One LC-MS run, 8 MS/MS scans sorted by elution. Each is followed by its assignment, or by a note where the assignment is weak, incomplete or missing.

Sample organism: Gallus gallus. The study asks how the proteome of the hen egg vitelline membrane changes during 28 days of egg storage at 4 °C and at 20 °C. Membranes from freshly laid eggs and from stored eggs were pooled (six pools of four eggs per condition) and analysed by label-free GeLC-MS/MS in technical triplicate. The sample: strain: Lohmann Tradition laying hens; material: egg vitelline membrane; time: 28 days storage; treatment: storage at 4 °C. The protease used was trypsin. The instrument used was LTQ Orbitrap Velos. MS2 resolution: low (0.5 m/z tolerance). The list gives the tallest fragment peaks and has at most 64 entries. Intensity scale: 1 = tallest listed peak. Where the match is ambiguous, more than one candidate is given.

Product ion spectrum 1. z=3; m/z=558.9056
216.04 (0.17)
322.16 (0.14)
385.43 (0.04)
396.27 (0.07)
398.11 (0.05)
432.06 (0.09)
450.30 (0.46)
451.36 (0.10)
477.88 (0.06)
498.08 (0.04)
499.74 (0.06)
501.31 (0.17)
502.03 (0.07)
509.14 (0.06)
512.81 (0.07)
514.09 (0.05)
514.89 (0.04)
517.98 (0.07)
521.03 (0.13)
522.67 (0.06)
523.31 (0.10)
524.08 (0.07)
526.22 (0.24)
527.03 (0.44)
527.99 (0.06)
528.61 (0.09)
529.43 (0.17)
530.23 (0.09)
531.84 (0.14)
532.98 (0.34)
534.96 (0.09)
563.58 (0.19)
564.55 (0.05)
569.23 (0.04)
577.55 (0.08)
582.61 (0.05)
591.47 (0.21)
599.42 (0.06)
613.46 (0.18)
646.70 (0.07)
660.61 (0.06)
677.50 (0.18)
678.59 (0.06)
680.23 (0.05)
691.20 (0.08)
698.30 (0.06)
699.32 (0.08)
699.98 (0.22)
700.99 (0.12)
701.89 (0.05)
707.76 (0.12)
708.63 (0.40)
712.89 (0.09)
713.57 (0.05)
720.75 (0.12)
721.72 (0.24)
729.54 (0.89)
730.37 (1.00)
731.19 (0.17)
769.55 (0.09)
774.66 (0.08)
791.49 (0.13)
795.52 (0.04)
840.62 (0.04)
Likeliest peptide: SQGGGDDTAANNIQFR + an aluminium ion in place of three protons (+23.958 Da) (site open)
Confidence: 90%
Organism: Gallus gallus; Precursor neutral mass: 1673.695 Da
Peak labels:
216.04 (0.17) (b2)
322.16 (0.14) (y2)
385.43 (0.04) (none)
396.27 (0.07) (none)
398.11 (0.05) (none)
432.06 (0.09) (none)
450.30 (0.46) (y3)
451.36 (0.10) (y3 M+1)
477.88 (0.06) (none)
498.08 (0.04) (none)
499.74 (0.06) (b11^2)
501.31 (0.17) (none)
502.03 (0.07) (none)
509.14 (0.06) (none)
512.81 (0.07) (none)
514.09 (0.05) (none)
514.89 (0.04) (none)
517.98 (0.07) (y9^2)
521.03 (0.13) (none)
522.67 (0.06) (none)
523.31 (0.10) (none)
524.08 (0.07) (none)
526.22 (0.24) (b6)
527.03 (0.44) (none)
527.99 (0.06) (none)
528.61 (0.09) (none)
529.43 (0.17) (none)
530.23 (0.09) (none)
531.84 (0.14) (none)
532.98 (0.34) (none)
534.96 (0.09) (none)
563.58 (0.19) (y4)
564.55 (0.05) (y4 M+1)
569.23 (0.04) (none)
577.55 (0.08) (none)
582.61 (0.05) (none)
591.47 (0.21) (none)
599.42 (0.06) (none)
613.46 (0.18) (b13^2)
646.70 (0.07) (none)
660.61 (0.06) (none)
677.50 (0.18) (y5 or b14^2)
678.59 (0.06) (none)
680.23 (0.05) (none)
691.20 (0.08) (none)
698.30 (0.06) (none)
699.32 (0.08) (none)
699.98 (0.22) (none)
700.99 (0.12) (none)
701.89 (0.05) (none)
707.76 (0.12) (none)
708.63 (0.40) (none)
712.89 (0.09) (none)
713.57 (0.05) (none)
720.75 (0.12) (none)
721.72 (0.24) (none)
729.54 (0.89) (none)
730.37 (1.00) (y14^2)
731.19 (0.17) (none)
769.55 (0.09) (none)
774.66 (0.08) (none)
791.49 (0.13) (y6)
795.52 (0.04) (none)
840.62 (0.04) (none)

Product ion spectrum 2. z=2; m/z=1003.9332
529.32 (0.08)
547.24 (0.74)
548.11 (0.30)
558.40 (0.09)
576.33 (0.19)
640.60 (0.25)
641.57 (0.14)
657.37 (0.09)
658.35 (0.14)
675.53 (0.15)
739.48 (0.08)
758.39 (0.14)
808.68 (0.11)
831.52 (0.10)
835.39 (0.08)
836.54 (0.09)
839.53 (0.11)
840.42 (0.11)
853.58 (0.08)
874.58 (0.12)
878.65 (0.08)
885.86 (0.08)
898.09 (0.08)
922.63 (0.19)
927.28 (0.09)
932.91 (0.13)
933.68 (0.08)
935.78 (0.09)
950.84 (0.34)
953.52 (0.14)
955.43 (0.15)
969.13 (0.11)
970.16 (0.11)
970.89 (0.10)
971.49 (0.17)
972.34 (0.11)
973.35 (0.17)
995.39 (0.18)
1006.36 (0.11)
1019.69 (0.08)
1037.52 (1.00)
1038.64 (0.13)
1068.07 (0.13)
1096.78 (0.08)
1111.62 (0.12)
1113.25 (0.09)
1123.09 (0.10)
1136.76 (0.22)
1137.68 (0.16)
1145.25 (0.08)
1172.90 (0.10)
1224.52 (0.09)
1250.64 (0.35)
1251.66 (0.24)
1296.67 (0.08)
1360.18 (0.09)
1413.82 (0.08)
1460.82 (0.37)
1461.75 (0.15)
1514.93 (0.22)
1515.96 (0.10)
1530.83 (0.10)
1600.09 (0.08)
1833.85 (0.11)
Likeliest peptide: SLEYTYNVDSC(cam)QPTC(pam)R
Confidence: 70%
Next best: something else (30%)
Precursor neutral mass: 2005.852 Da
Peak labels:
529.32 (0.08) (y4-H2O)
547.24 (0.74) (y4)
548.11 (0.30) (y4 M+1)
558.40 (0.09) (none)
576.33 (0.19) (b5-H2O)
640.60 (0.25) (none)
641.57 (0.14) (none)
657.37 (0.09) (none)
658.35 (0.14) (none)
675.53 (0.15) (y5)
739.48 (0.08) (b6-H2O)
758.39 (0.14) (none)
808.68 (0.11) (none)
831.52 (0.10) (none)
835.39 (0.08) (y6)
836.54 (0.09) (none)
839.53 (0.11) (y13^2)
840.42 (0.11) (none)
853.58 (0.08) (b7-H2O)
874.58 (0.12) (none)
878.65 (0.08) (none)
885.86 (0.08) (none)
898.09 (0.08) (none)
922.63 (0.19) (y7)
927.28 (0.09) (none)
932.91 (0.13) (none)
933.68 (0.08) (none)
935.78 (0.09) (none)
950.84 (0.34) (none)
953.52 (0.14) (b8-NH3)
955.43 (0.15) (none)
969.13 (0.11) (none)
970.16 (0.11) (none)
970.89 (0.10) (none)
971.49 (0.17) (none)
972.34 (0.11) (none)
973.35 (0.17) (none)
995.39 (0.18) (p-H2O^2)
1006.36 (0.11) (none)
1019.69 (0.08) (y8-H2O)
1037.52 (1.00) (y8)
1038.64 (0.13) (y8 M+1)
1068.07 (0.13) (none)
1096.78 (0.08) (none)
1111.62 (0.12) (none)
1113.25 (0.09) (none)
1123.09 (0.10) (none)
1136.76 (0.22) (y9)
1137.68 (0.16) (y9 M+1)
1145.25 (0.08) (none)
1172.90 (0.10) (b10)
1224.52 (0.09) (none)
1250.64 (0.35) (y10)
1251.66 (0.24) (y10 M+1)
1296.67 (0.08) (none)
1360.18 (0.09) (none)
1413.82 (0.08) (y11)
1460.82 (0.37) (b12)
1461.75 (0.15) (b12 M+1)
1514.93 (0.22) (y12)
1515.96 (0.10) (y12 M+1)
1530.83 (0.10) (none)
1600.09 (0.08) (none)
1833.85 (0.11) (none)

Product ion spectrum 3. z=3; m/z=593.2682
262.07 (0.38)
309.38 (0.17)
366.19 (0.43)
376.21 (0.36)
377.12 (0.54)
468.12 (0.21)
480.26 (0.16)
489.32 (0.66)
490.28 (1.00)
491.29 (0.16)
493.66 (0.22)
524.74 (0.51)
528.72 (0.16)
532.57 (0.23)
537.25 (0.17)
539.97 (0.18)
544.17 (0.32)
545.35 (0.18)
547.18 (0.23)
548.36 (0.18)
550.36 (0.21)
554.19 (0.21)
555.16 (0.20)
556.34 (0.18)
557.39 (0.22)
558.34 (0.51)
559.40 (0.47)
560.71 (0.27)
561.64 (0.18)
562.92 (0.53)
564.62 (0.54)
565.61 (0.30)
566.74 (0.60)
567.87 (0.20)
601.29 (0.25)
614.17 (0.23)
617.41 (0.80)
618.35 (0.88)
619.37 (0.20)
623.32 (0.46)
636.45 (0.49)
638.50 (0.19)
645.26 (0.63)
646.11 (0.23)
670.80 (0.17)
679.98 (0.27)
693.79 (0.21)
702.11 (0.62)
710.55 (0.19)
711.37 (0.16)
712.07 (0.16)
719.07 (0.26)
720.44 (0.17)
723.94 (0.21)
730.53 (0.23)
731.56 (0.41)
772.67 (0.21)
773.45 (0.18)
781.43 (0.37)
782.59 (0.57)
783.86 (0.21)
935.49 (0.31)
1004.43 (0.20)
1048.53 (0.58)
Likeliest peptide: NTDGSTDYGILQINSR with an aluminium ion in place of three protons (+23.958 Da); the site is not settled
Confidence: 90%
Organism: Gallus gallus; Precursor neutral mass: 1776.783 Da
Peak labels:
262.07 (0.38) (y2)
309.38 (0.17) (y5^2)
366.19 (0.43) (none)
376.21 (0.36) (y3)
377.12 (0.54) (none)
468.12 (0.21) (b9^2)
480.26 (0.16) (none)
489.32 (0.66) (y4)
490.28 (1.00) (none)
491.29 (0.16) (none)
493.66 (0.22) (none)
524.74 (0.51) (b10^2)
528.72 (0.16) (none)
532.57 (0.23) (y9^2)
537.25 (0.17) (none)
539.97 (0.18) (none)
544.17 (0.32) (none)
545.35 (0.18) (none)
547.18 (0.23) (none)
548.36 (0.18) (none)
550.36 (0.21) (none)
554.19 (0.21) (none)
555.16 (0.20) (none)
556.34 (0.18) (none)
557.39 (0.22) (none)
558.34 (0.51) (none)
559.40 (0.47) (none)
560.71 (0.27) (none)
561.64 (0.18) (none)
562.92 (0.53) (none)
564.62 (0.54) (none)
565.61 (0.30) (none)
566.74 (0.60) (none)
567.87 (0.20) (none)
601.29 (0.25) (none)
614.17 (0.23) (none)
617.41 (0.80) (y5)
618.35 (0.88) (none)
619.37 (0.20) (none)
623.32 (0.46) (none)
636.45 (0.49) (b12-H2O^2)
638.50 (0.19) (none)
645.26 (0.63) (b12^2)
646.11 (0.23) (none)
670.80 (0.17) (none)
679.98 (0.27) (none)
693.79 (0.21) (none)
702.11 (0.62) (b13^2)
710.55 (0.19) (none)
711.37 (0.16) (none)
712.07 (0.16) (none)
719.07 (0.26) (none)
720.44 (0.17) (none)
723.94 (0.21) (none)
730.53 (0.23) (y6)
731.56 (0.41) (none)
772.67 (0.21) (none)
773.45 (0.18) (none)
781.43 (0.37) (none)
782.59 (0.57) (none)
783.86 (0.21) (none)
935.49 (0.31) (b9)
1004.43 (0.20) (none)
1048.53 (0.58) (b10)

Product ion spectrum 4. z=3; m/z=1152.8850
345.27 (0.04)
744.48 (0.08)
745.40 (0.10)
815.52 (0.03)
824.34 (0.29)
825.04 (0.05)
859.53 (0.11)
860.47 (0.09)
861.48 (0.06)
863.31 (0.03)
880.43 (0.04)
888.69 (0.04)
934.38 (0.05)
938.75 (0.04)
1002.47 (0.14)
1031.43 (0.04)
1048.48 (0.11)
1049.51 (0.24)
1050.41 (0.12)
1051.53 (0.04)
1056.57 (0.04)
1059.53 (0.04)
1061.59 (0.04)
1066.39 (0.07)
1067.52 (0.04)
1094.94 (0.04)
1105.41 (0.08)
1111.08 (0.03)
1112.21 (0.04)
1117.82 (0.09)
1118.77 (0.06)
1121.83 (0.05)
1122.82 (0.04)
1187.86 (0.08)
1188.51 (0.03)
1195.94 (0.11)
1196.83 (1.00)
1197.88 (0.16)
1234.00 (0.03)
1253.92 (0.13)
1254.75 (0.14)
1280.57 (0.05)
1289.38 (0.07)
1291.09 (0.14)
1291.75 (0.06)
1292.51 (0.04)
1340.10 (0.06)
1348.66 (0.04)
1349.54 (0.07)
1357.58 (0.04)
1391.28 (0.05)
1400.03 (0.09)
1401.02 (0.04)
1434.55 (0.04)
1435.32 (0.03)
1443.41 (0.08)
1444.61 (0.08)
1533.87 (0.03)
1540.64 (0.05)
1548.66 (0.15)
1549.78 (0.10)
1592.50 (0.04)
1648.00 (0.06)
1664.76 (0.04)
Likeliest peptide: QFC(cam)HSGYANGFALKVEPSQFGRDDTALN(deam)GIR
Confidence: 90%
Mods: carbamidomethylation on C3 and deamidation on N28; Precursor error: +0.4 ppm; Organism: Gallus gallus; Precursor neutral mass: 3455.633 Da; Order not shown by the fragments: F2-Y7, G10-L13, K14-E16, P17-F20, G21-D24, T25-N28, G29-R31
Peak labels:
345.27 (0.04) (y3)
744.48 (0.08) (none)
745.40 (0.10) (y7)
815.52 (0.03) (none)
824.34 (0.29) (y15^2)
825.04 (0.05) (none)
859.53 (0.11) (none)
860.47 (0.09) (none)
861.48 (0.06) (none)
863.31 (0.03) (b7-NH3)
880.43 (0.04) (b7)
888.69 (0.04) (none)
934.38 (0.05) (b8-NH3)
938.75 (0.04) (none)
1002.47 (0.14) (y18^2)
1031.43 (0.04) (none)
1048.48 (0.11) (b9-NH3)
1049.51 (0.24) (none)
1050.41 (0.12) (none)
1051.53 (0.04) (none)
1056.57 (0.04) (none)
1059.53 (0.04) (none)
1061.59 (0.04) (none)
1066.39 (0.07) (none)
1067.52 (0.04) (none)
1094.94 (0.04) (none)
1105.41 (0.08) (b10-NH3)
1111.08 (0.03) (none)
1112.21 (0.04) (none)
1117.82 (0.09) (none)
1118.77 (0.06) (none)
1121.83 (0.05) (none)
1122.82 (0.04) (none)
1187.86 (0.08) (none)
1188.51 (0.03) (y11)
1195.94 (0.11) (none)
1196.83 (1.00) (y22^2)
1197.88 (0.16) (none)
1234.00 (0.03) (none)
1253.92 (0.13) (y23^2)
1254.75 (0.14) (none)
1280.57 (0.05) (none)
1289.38 (0.07) (y24^2)
1291.09 (0.14) (none)
1291.75 (0.06) (none)
1292.51 (0.04) (none)
1340.10 (0.06) (none)
1348.66 (0.04) (none)
1349.54 (0.07) (none)
1357.58 (0.04) (none)
1391.28 (0.05) (none)
1400.03 (0.09) (none)
1401.02 (0.04) (none)
1434.55 (0.04) (none)
1435.32 (0.03) (none)
1443.41 (0.08) (none)
1444.61 (0.08) (none)
1533.87 (0.03) (none)
1540.64 (0.05) (none)
1548.66 (0.15) (none)
1549.78 (0.10) (none)
1592.50 (0.04) (none)
1648.00 (0.06) (y15)
1664.76 (0.04) (y30^2)

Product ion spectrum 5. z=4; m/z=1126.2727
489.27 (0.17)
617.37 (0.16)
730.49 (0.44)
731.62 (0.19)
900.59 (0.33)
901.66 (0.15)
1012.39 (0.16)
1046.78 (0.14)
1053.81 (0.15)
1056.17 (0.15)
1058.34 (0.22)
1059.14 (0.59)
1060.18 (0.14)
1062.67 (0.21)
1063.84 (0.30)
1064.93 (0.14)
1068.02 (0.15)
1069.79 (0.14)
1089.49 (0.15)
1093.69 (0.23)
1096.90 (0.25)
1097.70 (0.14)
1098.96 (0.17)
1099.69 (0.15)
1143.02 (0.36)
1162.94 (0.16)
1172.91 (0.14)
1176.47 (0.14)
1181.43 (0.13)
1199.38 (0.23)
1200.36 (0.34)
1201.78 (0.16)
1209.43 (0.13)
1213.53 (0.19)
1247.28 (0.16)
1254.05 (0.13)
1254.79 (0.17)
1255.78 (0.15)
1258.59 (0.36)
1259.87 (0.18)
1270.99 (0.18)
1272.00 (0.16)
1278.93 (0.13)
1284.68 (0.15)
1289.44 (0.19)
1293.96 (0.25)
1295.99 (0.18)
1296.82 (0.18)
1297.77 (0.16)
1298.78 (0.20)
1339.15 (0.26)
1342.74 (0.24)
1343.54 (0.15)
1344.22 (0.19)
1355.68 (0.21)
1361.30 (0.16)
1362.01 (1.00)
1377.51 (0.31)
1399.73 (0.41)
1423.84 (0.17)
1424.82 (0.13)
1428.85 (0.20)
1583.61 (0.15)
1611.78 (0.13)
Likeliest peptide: GYSLGNW(diox)VC(cam)AAKFESNFNTQATNRNTDGSTDYGILQINSR
Confidence: 30%
Next best: something else (70%)
Precursor neutral mass: 4501.062 Da
Peak labels:
489.27 (0.17) (y4)
617.37 (0.16) (y5)
730.49 (0.44) (y6)
731.62 (0.19) (y6 M+1)
900.59 (0.33) (y8)
901.66 (0.15) (y8 M+1)
1012.39 (0.16) (none)
1046.78 (0.14) (none)
1053.81 (0.15) (none)
1056.17 (0.15) (none)
1058.34 (0.22) (none)
1059.14 (0.59) (none)
1060.18 (0.14) (none)
1062.67 (0.21) (none)
1063.84 (0.30) (y9)
1064.93 (0.14) (y9 M+1)
1068.02 (0.15) (none)
1069.79 (0.14) (none)
1089.49 (0.15) (none)
1093.69 (0.23) (none)
1096.90 (0.25) (none)
1097.70 (0.14) (none)
1098.96 (0.17) (y20^2)
1099.69 (0.15) (none)
1143.02 (0.36) (none)
1162.94 (0.16) (y21^2)
1172.91 (0.14) (none)
1176.47 (0.14) (none)
1181.43 (0.13) (none)
1199.38 (0.23) (none)
1200.36 (0.34) (none)
1201.78 (0.16) (b32^3)
1209.43 (0.13) (none)
1213.53 (0.19) (y22^2)
1247.28 (0.16) (none)
1254.05 (0.13) (none)
1254.79 (0.17) (none)
1255.78 (0.15) (none)
1258.59 (0.36) (b34^3)
1259.87 (0.18) (none)
1270.99 (0.18) (none)
1272.00 (0.16) (none)
1278.93 (0.13) (none)
1284.68 (0.15) (none)
1289.44 (0.19) (none)
1293.96 (0.25) (none)
1295.99 (0.18) (none)
1296.82 (0.18) (none)
1297.77 (0.16) (none)
1298.78 (0.20) (none)
1339.15 (0.26) (none)
1342.74 (0.24) (none)
1343.54 (0.15) (none)
1344.22 (0.19) (none)
1355.68 (0.21) (none)
1361.30 (0.16) (none)
1362.01 (1.00) (none)
1377.51 (0.31) (none)
1399.73 (0.41) (none)
1423.84 (0.17) (y13)
1424.82 (0.13) (y13 M+1)
1428.85 (0.20) (none)
1583.61 (0.15) (none)
1611.78 (0.13) (none)

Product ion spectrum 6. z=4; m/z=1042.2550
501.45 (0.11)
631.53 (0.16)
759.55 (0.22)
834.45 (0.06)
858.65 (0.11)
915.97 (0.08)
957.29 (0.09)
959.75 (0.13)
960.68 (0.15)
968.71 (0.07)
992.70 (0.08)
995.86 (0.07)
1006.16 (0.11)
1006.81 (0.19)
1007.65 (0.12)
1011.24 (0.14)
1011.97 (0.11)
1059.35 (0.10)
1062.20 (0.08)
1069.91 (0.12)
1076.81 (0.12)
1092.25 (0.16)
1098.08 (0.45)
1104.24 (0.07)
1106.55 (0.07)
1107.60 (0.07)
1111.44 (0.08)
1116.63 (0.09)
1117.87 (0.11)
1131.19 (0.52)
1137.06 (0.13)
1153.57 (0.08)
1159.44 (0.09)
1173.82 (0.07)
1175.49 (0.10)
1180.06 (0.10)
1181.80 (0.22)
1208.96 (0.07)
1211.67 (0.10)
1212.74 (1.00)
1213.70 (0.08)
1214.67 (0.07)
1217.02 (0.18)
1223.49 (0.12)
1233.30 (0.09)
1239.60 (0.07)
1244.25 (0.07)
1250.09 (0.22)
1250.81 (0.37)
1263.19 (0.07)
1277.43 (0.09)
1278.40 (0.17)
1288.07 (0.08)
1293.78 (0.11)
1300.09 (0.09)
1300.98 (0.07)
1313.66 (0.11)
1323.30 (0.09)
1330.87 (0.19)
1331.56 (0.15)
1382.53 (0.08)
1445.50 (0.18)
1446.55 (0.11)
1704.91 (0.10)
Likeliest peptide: LASTQP(ox)GC(cam)QPTQTTDAFVLFHFPVTQC(cam)GTTVQVIEDR
Confidence: 30%
Next best: something else (70%)
Precursor neutral mass: 4164.991 Da
Peak labels:
501.45 (0.11) (b5)
631.53 (0.16) (y5)
759.55 (0.22) (y6)
834.45 (0.06) (none)
858.65 (0.11) (y7)
915.97 (0.08) (none)
957.29 (0.09) (none)
959.75 (0.13) (y8)
960.68 (0.15) (b18^2)
968.71 (0.07) (none)
992.70 (0.08) (none)
995.86 (0.07) (none)
1006.16 (0.11) (none)
1006.81 (0.19) (none)
1007.65 (0.12) (none)
1011.24 (0.14) (none)
1011.97 (0.11) (none)
1059.35 (0.10) (none)
1062.20 (0.08) (none)
1069.91 (0.12) (none)
1076.81 (0.12) (none)
1092.25 (0.16) (none)
1098.08 (0.45) (none)
1104.24 (0.07) (none)
1106.55 (0.07) (none)
1107.60 (0.07) (none)
1111.44 (0.08) (none)
1116.63 (0.09) (none)
1117.87 (0.11) (y10)
1131.19 (0.52) (none)
1137.06 (0.13) (none)
1153.57 (0.08) (none)
1159.44 (0.09) (b21^2)
1173.82 (0.07) (y20^2)
1175.49 (0.10) (none)
1180.06 (0.10) (none)
1181.80 (0.22) (none)
1208.96 (0.07) (none)
1211.67 (0.10) (none)
1212.74 (1.00) (none)
1213.70 (0.08) (none)
1214.67 (0.07) (none)
1217.02 (0.18) (none)
1223.49 (0.12) (none)
1233.30 (0.09) (none)
1239.60 (0.07) (none)
1244.25 (0.07) (none)
1250.09 (0.22) (none)
1250.81 (0.37) (none)
1263.19 (0.07) (none)
1277.43 (0.09) (none)
1278.40 (0.17) (none)
1288.07 (0.08) (none)
1293.78 (0.11) (none)
1300.09 (0.09) (none)
1300.98 (0.07) (none)
1313.66 (0.11) (none)
1323.30 (0.09) (none)
1330.87 (0.19) (b24^2)
1331.56 (0.15) (none)
1382.53 (0.08) (none)
1445.50 (0.18) (b26^2)
1446.55 (0.11) (none)
1704.91 (0.10) (none)

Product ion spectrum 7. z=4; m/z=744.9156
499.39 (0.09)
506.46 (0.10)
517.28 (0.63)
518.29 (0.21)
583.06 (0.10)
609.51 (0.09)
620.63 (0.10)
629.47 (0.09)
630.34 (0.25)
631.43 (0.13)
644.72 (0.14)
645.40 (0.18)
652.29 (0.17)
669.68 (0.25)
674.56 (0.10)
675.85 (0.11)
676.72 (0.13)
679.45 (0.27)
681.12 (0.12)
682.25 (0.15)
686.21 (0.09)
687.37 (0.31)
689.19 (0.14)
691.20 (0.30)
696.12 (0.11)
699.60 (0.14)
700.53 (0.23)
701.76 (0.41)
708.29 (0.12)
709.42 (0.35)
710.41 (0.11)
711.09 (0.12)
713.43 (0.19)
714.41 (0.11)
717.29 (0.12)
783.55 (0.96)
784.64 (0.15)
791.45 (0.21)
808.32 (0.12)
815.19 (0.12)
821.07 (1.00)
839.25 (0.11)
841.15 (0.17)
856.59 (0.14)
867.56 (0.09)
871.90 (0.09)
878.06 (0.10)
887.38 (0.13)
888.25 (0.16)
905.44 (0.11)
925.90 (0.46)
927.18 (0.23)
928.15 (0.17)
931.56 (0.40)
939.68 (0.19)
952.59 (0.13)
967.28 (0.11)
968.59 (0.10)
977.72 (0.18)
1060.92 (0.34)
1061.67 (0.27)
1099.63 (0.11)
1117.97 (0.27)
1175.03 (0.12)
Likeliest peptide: AIIANKDILATN(deam)GVVHFVNELLIPDSAK
Confidence: 85%
Next best: something else (15%)
Mods: deamidation on N12; Precursor error: +0.0 ppm; Precursor neutral mass: 2975.633 Da; Order not shown by the fragments: A1-I2, I3-L9, N12-G13, V15-V18, N19-E20, P24-K28
Peak labels:
499.39 (0.09) (none)
506.46 (0.10) (none)
517.28 (0.63) (y5)
518.29 (0.21) (y5 M+1)
583.06 (0.10) (none)
609.51 (0.09) (none)
620.63 (0.10) (none)
629.47 (0.09) (none)
630.34 (0.25) (y6)
631.43 (0.13) (y6 M+1)
644.72 (0.14) (none)
645.40 (0.18) (none)
652.29 (0.17) (none)
669.68 (0.25) (none)
674.56 (0.10) (none)
675.85 (0.11) (none)
676.72 (0.13) (none)
679.45 (0.27) (none)
681.12 (0.12) (none)
682.25 (0.15) (none)
686.21 (0.09) (none)
687.37 (0.31) (none)
689.19 (0.14) (none)
691.20 (0.30) (none)
696.12 (0.11) (none)
699.60 (0.14) (none)
700.53 (0.23) (none)
701.76 (0.41) (none)
708.29 (0.12) (none)
709.42 (0.35) (b7-NH3)
710.41 (0.11) (b7-NH3 M+1)
711.09 (0.12) (none)
713.43 (0.19) (none)
714.41 (0.11) (none)
717.29 (0.12) (none)
783.55 (0.96) (b22^3 or y22-H2O^3)
784.64 (0.15) (none)
791.45 (0.21) (y14^2)
808.32 (0.12) (none)
815.19 (0.12) (none)
821.07 (1.00) (b23^3)
839.25 (0.11) (none)
841.15 (0.17) (y15^2)
856.59 (0.14) (y8)
867.56 (0.09) (none)
871.90 (0.09) (none)
878.06 (0.10) (none)
887.38 (0.13) (none)
888.25 (0.16) (none)
905.44 (0.11) (none)
925.90 (0.46) (none)
927.18 (0.23) (y17^2)
928.15 (0.17) (none)
931.56 (0.40) (y26^3)
939.68 (0.19) (b18^2)
952.59 (0.13) (b9)
967.28 (0.11) (none)
968.59 (0.10) (none)
977.72 (0.18) (y18^2)
1060.92 (0.34) (none)
1061.67 (0.27) (none)
1099.63 (0.11) (y10)
1117.97 (0.27) (none)
1175.03 (0.12) (none)

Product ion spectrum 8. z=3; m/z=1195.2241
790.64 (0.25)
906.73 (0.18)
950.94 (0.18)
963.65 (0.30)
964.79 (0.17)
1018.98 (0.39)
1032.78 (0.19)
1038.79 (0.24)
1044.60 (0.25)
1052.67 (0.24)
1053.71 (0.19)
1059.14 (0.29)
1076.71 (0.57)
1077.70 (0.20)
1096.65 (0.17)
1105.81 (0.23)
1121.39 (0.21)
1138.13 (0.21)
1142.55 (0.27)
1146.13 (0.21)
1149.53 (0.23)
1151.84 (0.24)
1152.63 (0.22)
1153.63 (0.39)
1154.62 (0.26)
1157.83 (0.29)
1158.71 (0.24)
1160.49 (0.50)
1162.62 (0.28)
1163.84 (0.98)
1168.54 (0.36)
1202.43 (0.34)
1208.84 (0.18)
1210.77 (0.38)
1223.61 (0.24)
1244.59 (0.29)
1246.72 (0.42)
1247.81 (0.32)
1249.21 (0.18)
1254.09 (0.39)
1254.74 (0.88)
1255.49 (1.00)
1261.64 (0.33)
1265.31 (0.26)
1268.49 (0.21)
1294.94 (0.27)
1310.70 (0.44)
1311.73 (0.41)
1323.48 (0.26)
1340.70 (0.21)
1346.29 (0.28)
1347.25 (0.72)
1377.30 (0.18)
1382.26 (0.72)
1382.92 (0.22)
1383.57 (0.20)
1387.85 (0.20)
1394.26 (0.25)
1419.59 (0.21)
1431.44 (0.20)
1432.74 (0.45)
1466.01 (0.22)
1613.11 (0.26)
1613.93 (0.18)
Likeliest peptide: no confident match
Precursor neutral mass: 3582.650 Da